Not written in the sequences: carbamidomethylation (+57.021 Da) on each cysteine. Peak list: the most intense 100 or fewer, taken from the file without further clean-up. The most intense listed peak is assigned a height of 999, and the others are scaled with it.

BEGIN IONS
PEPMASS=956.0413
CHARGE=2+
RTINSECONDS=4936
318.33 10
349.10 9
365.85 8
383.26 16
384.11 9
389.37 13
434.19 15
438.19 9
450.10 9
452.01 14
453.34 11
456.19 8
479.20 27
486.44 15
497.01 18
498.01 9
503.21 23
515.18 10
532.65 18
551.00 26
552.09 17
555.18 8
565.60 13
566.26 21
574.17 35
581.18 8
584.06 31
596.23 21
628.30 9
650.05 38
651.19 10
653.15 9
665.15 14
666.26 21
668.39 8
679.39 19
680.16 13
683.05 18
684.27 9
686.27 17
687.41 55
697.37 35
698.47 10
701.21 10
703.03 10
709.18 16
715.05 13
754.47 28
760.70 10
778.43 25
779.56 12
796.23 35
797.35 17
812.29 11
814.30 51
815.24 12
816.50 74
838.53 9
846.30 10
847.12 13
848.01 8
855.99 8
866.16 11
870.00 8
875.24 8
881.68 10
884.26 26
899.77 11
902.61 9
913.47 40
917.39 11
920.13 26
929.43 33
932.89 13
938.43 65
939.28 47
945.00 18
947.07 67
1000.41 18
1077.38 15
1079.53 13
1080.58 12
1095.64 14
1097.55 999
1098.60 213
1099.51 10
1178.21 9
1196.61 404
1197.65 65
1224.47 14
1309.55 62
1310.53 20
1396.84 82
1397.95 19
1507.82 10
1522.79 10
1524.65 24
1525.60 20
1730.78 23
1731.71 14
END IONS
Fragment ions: {"503.21": "y4", "816.50": "y7", "929.43": "y8", "1097.55": "y10", "1196.61": "y11", "1309.55": "y12", "1396.84": "y13", "1524.65": "y14", "814.30": "b8", "1730.78": "b17", "584.06": "b6-H2O", "697.37": "b7-H2O", "796.23": "b8-H2O", "947.07": "prec-H2O^2+", "698.47": "b7-H2O isotope", "815.24": "b8 isotope", "1098.60": "y10 isotope", "1197.65": "y11 isotope", "1310.53": "y12 isotope", "1397.95": "y13 isotope", "1525.60": "y14 isotope", "1731.71": "b17 isotope"}
Ranking: {"ISSVQSIVPALEIANAHR(+6.02)": 0.99}
PTMs: a heavy SILAC label on R18
Elemental formula: C77[13C]6H141N25O26
Monoisotopic mass: 1910.0681 Da
Precursor mass error: -0.0 ppm
Share of listed intensity explained: 65%
Backbone bonds with an ion: 9 of 17
From protein: 60 kDa heat shock protein, mitochondrial (Hspd1, P63038)
Residues: 251-268
Observed mass: 1910.068 Da
Residues the ladder does not order: I1-V4, P9-A10, E12-A14, N15-H17

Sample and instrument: The sample was taken from Mus musculus. Sample conditions: strain: TtT/GF; material: cultured cells; silac mix: vehicle (light) and TGFβ (heavy); fraction: fraction 16. The enzyme used for digestion was trypsin. MS used: LTQ Orbitrap. Fragments were measured at unit resolution, so match them within 0.5 m/z.